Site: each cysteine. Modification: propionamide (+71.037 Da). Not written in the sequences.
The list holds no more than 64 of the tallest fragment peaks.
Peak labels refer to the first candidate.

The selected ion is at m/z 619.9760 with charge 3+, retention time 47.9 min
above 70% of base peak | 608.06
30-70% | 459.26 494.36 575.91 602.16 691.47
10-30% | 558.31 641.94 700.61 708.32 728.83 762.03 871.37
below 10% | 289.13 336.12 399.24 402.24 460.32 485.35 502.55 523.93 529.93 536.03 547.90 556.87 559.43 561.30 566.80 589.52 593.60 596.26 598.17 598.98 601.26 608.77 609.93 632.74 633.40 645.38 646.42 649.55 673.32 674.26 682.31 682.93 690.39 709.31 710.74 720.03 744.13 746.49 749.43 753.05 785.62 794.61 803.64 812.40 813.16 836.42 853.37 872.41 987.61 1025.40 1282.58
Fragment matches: 289.13 [y2]; 402.24 [y3]; 459.26 [y4]; 558.31 [y5]; 645.38 [y6]; 746.49 [y7]; 494.36 [y10++]; 575.91 [y11++]; 649.55 [y12++]; 762.03 [y14++]; 812.40 [y15++]; 336.12 [b3]; 561.30 [b5]; 708.32 [b6]; 871.37 [b7]; 1025.40 [b9]; 556.87 [b10++]; 700.61 [b13++]; 728.83 [b14++]; 566.80 [y11-H2O++]; 753.05 [y14-H2O++]; 690.39 [b6-H2O]; 853.37 [b7-H2O]; 547.90 [b10-H2O++]; 1282.58 [b12-H2O]; 641.94 [b12-H2O++]; 691.47 [b13-H2O++]; 460.32 [y4 13C]; 559.43 [y5 13C]; 646.42 [y6 13C]; 709.31 [b6 13C]
Candidates, best first:
  AYTPQFYPGSTSVGINR: 99%
Theoretical neutral mass: 1856.9057 Da
Precursor mass error: +0.2 ppm
Bond coverage: 12 of 16
Precursor neutral mass: 1856.906 Da
Order taken from the database: A1-Y2, P4-Q5, P8-G9, N16-R17

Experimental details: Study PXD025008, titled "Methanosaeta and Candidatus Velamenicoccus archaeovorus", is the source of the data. Digestion: trypsin. Instrument used: LTQ Orbitrap Velos. Fragmentation used: CID. Fragment m/z values are accurate only to about 0.5.